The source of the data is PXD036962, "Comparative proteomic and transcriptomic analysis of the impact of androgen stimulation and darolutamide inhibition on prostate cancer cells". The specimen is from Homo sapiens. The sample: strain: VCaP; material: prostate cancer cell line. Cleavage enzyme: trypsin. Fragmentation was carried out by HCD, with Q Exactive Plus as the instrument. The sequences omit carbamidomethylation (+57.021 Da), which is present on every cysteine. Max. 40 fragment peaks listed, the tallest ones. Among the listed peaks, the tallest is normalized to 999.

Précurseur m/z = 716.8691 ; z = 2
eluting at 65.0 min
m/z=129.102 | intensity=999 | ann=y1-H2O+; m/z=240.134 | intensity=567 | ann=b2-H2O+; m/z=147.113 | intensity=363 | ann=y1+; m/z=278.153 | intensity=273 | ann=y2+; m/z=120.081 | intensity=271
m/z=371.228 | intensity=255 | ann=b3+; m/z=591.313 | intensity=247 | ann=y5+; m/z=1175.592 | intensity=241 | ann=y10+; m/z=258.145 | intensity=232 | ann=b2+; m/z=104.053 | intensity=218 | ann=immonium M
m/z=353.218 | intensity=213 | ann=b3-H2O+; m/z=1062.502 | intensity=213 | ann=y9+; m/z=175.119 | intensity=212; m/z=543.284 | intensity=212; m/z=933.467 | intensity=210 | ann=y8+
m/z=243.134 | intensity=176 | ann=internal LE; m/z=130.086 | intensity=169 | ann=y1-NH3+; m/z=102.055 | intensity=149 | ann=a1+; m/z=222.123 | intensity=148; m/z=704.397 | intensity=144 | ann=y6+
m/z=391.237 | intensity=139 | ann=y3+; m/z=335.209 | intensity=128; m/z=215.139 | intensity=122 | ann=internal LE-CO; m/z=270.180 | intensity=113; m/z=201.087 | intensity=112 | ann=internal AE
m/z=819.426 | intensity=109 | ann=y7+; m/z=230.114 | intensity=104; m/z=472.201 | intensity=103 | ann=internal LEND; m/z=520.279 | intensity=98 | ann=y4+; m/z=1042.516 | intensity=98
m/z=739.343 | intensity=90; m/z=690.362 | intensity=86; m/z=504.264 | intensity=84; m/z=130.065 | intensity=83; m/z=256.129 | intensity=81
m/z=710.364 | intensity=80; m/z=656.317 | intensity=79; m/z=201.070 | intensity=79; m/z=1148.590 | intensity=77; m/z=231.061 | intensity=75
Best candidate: EKLENDIAEIMK (prob. 0.99)
PTMs: none
Elemental formula: C61H105N15O22S
Calculated monoisotopic mass: 1431.7279 Da
Intensity explained: 72%
Order not shown by the fragments: E1-K2